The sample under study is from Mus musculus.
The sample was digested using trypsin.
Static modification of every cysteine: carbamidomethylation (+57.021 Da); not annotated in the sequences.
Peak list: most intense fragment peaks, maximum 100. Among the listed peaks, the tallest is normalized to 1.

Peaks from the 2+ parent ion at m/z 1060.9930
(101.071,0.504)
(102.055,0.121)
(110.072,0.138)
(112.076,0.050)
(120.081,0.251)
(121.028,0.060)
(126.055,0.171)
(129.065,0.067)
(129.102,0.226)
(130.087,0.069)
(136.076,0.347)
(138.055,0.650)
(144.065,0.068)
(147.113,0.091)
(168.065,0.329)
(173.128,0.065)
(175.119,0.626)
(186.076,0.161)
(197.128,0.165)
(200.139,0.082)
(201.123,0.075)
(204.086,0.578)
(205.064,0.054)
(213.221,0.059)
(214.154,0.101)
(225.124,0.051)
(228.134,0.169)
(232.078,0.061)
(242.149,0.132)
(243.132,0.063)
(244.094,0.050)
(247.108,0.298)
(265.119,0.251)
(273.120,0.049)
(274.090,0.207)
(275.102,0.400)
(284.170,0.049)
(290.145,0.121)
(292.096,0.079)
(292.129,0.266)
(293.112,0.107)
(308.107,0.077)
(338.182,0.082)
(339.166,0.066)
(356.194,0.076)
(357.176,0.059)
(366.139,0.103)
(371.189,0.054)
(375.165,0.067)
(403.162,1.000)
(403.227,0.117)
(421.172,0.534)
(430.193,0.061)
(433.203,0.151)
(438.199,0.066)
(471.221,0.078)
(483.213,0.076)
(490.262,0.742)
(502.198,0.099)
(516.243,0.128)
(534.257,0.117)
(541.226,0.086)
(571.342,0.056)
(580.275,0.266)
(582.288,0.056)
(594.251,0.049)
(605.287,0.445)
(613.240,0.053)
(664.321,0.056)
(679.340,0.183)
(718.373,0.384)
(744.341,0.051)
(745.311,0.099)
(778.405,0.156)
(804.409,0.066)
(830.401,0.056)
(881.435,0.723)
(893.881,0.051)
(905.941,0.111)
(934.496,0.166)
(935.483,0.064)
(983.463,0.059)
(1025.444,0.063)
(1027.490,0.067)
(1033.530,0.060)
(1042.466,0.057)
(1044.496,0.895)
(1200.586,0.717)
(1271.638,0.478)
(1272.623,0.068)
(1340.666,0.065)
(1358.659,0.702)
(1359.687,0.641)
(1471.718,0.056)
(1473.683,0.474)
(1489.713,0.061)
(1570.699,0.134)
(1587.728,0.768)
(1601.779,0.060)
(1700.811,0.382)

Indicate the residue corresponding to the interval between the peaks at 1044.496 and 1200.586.
Measured gap 156.090 versus residue mass 156.090: a match to lysine (K) with formylation.

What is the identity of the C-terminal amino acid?
Residue: arginine (R).

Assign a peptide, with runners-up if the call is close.
#1 EYQLNDSAK[+27.9949]YYLDSLDR: very likely

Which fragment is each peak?
403.162 b3-H2O | 1044.496 y8 | 1587.728 y13 | 490.262 y4 | 881.435 y7 | 1200.586 y9 | 1358.659 y11 | 175.119 y1 | 421.172 b3 | 101.071 Q immonium | 1271.638 y10 | 1473.683 y12 | 605.287 y5 | 275.102 b2-H2O | 718.373 y6 | 1700.811 y14 | 136.076 Y immonium | 292.129 internal-YQ | 265.119 a2 | 228.134 internal-LN | 1570.699 y13-NH3 | 242.149 internal-QL | 516.243 b4-H2O | 102.055 a1 | 290.145 y2 | 403.227 y3 | 534.257 b4 | 905.941 y15-H2O++ | 293.112 b2 | 214.154 internal-QL-CO | 745.311 b6-H2O | 200.139 internal-LN-CO | 471.221 internal-QLND | 356.194 internal-QLN | 201.123 internal-SL | 173.128 internal-SL-CO | 430.193 internal-LNDS | 273.120 y2-NH3

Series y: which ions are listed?
y1, y2, y3, y4, y5, y6, y7, y8, y9, y10, y11, y12, y13 and y14.

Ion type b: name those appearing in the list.
b2, b3 and b4.

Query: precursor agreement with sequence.
From the calculated m/z, 1060.9922, an error of +0.8 ppm follows.